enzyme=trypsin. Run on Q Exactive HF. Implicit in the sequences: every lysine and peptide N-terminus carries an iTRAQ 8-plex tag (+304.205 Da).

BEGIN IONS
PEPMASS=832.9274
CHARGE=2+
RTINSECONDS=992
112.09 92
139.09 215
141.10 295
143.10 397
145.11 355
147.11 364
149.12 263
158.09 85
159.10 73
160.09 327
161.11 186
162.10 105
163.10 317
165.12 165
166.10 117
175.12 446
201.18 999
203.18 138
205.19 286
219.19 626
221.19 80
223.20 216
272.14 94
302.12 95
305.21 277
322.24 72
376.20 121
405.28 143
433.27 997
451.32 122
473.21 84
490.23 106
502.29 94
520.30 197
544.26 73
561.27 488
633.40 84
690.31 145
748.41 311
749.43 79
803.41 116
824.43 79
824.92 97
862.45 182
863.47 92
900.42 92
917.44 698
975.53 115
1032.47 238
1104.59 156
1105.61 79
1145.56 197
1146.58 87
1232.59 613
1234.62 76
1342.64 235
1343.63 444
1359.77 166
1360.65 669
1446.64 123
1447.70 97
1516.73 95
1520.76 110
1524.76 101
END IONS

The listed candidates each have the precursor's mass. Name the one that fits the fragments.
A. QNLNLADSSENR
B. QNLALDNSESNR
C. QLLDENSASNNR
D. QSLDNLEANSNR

Best fit: D

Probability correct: 99%
Fragment matches:
  112.09 Imm-R-NH3
  158.09 y1-NH3
  175.12 y1
  272.14 y2-NH3
  305.21 tag ion
  376.20 y3
  405.28 a1
  433.27 b1
  473.21 y4-NH3
  490.23 y4
  502.29 b2-H2O
  520.30 b2
  544.26 y5-NH3
  561.27 y5
  633.40 b3
  690.31 y6
  748.41 b4
  803.41 y7
  824.43 prec-NH3²⁺
  862.45 b5
  900.42 y8-NH3
  917.44 y8
  975.53 b6
  1032.47 y9
  1104.59 b7
  1145.56 y10
  1232.59 y11